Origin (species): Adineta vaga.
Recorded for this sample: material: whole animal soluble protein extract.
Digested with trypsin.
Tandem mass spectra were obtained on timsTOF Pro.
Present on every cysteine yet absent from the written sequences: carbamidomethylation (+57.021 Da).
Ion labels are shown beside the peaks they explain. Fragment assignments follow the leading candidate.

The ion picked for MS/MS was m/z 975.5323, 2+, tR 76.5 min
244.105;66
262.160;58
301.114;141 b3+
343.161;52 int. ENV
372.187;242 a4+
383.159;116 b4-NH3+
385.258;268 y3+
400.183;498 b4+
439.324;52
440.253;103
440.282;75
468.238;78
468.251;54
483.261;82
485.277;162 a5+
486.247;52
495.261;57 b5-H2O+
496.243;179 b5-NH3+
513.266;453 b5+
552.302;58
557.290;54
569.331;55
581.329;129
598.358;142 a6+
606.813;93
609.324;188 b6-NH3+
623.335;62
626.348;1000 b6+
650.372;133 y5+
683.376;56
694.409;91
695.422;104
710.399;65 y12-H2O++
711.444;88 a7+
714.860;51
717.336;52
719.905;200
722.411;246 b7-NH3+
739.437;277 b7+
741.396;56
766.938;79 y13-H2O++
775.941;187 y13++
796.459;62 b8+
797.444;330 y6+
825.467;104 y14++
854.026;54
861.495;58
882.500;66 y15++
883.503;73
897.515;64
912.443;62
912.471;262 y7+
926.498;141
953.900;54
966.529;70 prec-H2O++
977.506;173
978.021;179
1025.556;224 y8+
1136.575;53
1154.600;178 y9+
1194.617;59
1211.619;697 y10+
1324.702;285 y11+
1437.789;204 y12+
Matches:
- GENVLLIGELDFHQPIR (prob. 0.99)
Modifications: none | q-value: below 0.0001 | Measured neutral mass: 1949.050 Da